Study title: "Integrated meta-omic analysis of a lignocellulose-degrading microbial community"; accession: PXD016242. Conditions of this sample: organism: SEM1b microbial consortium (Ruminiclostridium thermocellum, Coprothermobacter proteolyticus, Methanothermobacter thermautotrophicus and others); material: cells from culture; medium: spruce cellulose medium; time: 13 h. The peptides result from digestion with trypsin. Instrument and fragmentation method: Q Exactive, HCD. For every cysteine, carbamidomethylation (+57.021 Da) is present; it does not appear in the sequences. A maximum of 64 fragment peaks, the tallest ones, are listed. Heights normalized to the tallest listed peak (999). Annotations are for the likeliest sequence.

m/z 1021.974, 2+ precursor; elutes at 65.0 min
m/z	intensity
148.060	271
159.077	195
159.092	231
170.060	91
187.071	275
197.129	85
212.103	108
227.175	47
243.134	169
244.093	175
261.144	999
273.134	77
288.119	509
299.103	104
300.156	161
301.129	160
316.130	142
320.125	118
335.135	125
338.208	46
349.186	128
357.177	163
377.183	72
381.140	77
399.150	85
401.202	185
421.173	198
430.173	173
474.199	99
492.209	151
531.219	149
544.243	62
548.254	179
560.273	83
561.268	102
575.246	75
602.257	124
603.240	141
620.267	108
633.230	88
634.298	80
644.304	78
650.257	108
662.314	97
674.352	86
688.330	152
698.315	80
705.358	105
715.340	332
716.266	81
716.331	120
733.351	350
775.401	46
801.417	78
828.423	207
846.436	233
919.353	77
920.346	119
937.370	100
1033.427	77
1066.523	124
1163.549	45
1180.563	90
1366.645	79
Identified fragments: 148.060 = y1, 261.144 = y2, 548.254 = y5, 377.183 = b4, 492.209 = b5, 620.267 = b6, 733.351 = b7, 846.436 = b8, 1066.523 = b10, 1180.563 = b11, 1366.645 = b12, 243.134 = y2-H2O, 212.103 = b3-H2O, 474.199 = b5-H2O, 602.257 = b6-H2O, 603.240 = b6-NH3, 715.340 = b7-H2O, 716.331 = b7-NH3, 828.423 = b8-H2O, 349.186 = a4, 705.358 = a7, 159.077 = int. TG, 187.071 = int. GE, 227.175 = int. LI, 244.093 = int. DQ, 273.134 = int. NW-CO, 288.119 = int. ETG, 300.156 = int. GEL, 301.129 = int. NW, 316.130 = int. WE, 320.125 = int. GFD, 335.135 = int. GYN, 357.177 = int. DQL, 401.202 = int. TGEL, 421.173 = int. TGFD, 430.173 = int. NWE, 531.219 = int. NWET, 159.092 = imm W
Proposed sequence: ATGFDQLIGYNWETGELE (confident, 99%)
Modifications: none | Calculated monoisotopic mass: 2041.9269 Da | Matched intensity: 77% | Cleavages seen: 11 of 17 | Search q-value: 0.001 | Organism: Methanothermobacter thermautotrophicus | Observed mass: 2041.933 Da